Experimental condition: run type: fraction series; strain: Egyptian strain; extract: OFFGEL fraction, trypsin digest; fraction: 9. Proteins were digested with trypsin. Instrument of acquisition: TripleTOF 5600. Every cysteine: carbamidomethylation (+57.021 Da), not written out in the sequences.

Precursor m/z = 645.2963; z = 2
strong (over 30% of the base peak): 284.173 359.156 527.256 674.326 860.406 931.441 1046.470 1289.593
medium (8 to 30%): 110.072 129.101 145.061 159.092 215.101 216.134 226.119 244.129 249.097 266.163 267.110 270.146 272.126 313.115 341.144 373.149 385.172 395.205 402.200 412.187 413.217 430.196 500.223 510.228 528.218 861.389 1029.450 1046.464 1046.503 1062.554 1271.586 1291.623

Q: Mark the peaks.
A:
284.17	y2 +HK
413.22	y3 +E
527.26	y4 +N
674.33	y5 +F
860.41	y6 +W
931.44	y7 +A
1046.47	y8 +D
145.06	b2 +SG
244.13	b3 +V
359.16	b4 +D
430.20	b5 +A
129.10	y1-18
266.16	y2-18
395.21	y3-18
510.23	y4-17
1029.45	y8-17
226.12	b3-18
341.14	b4-18
412.19	b5-18
216.13	a3
402.20	a5
1289.59	parent
215.10	internal VD
249.10	internal EH-18
267.11	internal EH
272.13	internal GVD
373.15	internal DAW
528.22	internal FNEH
110.07	Imm-H
159.09	Imm-W

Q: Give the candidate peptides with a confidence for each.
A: {"SGVDAWFNEHK": "near certain"}

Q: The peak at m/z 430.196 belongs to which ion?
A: It is b5 at m/z 430.196: the first 5 residues (SGVDA), charge 1+.